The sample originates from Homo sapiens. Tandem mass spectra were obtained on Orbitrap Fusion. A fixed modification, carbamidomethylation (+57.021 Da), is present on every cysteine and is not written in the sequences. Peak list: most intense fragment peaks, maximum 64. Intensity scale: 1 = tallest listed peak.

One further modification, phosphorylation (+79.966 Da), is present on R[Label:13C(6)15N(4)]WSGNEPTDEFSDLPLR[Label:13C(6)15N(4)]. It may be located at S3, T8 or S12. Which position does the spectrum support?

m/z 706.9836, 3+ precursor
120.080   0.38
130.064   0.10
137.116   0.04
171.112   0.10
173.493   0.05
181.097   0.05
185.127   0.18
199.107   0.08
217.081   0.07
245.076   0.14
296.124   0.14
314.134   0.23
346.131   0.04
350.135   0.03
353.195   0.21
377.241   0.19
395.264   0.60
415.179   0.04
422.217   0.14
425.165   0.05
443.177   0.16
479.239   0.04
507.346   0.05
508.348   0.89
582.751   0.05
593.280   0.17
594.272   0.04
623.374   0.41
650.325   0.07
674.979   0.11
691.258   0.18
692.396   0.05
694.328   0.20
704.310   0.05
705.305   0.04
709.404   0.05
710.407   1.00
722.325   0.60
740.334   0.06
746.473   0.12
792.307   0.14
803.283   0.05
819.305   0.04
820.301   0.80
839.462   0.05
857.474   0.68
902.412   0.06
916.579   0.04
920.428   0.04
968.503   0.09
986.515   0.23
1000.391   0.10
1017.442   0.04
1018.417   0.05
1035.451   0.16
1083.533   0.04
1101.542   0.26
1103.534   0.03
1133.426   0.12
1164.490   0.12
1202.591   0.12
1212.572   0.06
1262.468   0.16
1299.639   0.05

S3 carries the modification: R[Label:13C(6)15N(4)]WS[Phospho]GNEPTDEFSDLPLR[Label:13C(6)15N(4)]. The evidence from b(5) at 691.258, b(6) at 820.301 and y(10) at 1202.591 fits S3 and not T8. Fits S3, not S12: y(6) at 710.407, b(6) at 820.301 and y(7) at 857.474.

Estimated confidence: confident
Peak identities:
m/z 710.41: y(6)
m/z 508.35: y(4)
m/z 820.30: b(6)
m/z 857.47: y(7)
m/z 722.33: b(6)-98
m/z 395.26: y(3)
m/z 623.37: y(5)
m/z 120.08: immonium F
m/z 1101.54: y(9)
m/z 314.13: int PTD
m/z 986.52: y(8)
m/z 353.20: b(2)
m/z 691.26: b(5)
m/z 185.13: y(1)
m/z 593.28: b(5)-98
m/z 1035.45: b(9)-98
m/z 443.18: int EPTD
m/z 1262.47: b(10)
m/z 296.12: int PTD-18
m/z 422.22: b(3)-98
m/z 245.08: int DE
m/z 792.31: a(6)
m/z 1164.49: b(10)-98
m/z 1202.59: y(10)
m/z 1133.43: b(9)
m/z 1000.39: b(8)-18
m/z 171.11: int PT-28
m/z 968.50: y(8)-18
m/z 199.11: int PT
m/z 650.33: y(11)^2
m/z 217.08: int TD
m/z 1299.64: y(11)
m/z 692.40: y(6)-18
m/z 839.46: y(7)-18
m/z 181.10: int PT-18
m/z 582.75: b(10)-98^2
m/z 920.43: b(8)-98
m/z 479.24: b(4)-98
m/z 346.13: b(5)^2
m/z 1083.53: y(9)-18
m/z 350.14: int FSD